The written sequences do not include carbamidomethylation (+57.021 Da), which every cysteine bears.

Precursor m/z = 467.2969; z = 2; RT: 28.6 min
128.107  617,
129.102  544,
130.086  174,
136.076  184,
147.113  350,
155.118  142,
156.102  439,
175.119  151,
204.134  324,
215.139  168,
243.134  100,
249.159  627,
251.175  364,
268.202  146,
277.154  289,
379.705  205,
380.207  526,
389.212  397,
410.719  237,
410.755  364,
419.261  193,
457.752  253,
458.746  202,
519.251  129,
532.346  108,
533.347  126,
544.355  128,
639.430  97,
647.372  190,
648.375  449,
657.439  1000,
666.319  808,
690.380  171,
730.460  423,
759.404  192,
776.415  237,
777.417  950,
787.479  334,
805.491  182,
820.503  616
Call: IYLRALGK
Estimated probability: 0.99
Theoretical neutral mass: 932.5807 Da
Precursor mass error: -1.6 ppm
Bond coverage: 5 of 7
Neutral mass: 932.579 Da
Order not shown by the fragments: R4-L6
Peaks accounted for: {"657.44": "y(6)+", "249.16": "a(2)+", "820.50": "y(7)+", "129.10": "y(1)-H2O+", "730.46": "b(6)+", "410.76": "y(7)++", "147.11": "y(1)+", "787.48": "b(7)+", "204.13": "y(2)+", "277.15": "b(2)+", "136.08": "imm. Y", "130.09": "y(1)-NH3+", "544.36": "y(5)+"}

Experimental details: Recorded for this sample: run type: standard. The method of fragmentation was HCD. The peptides are synthetic standards.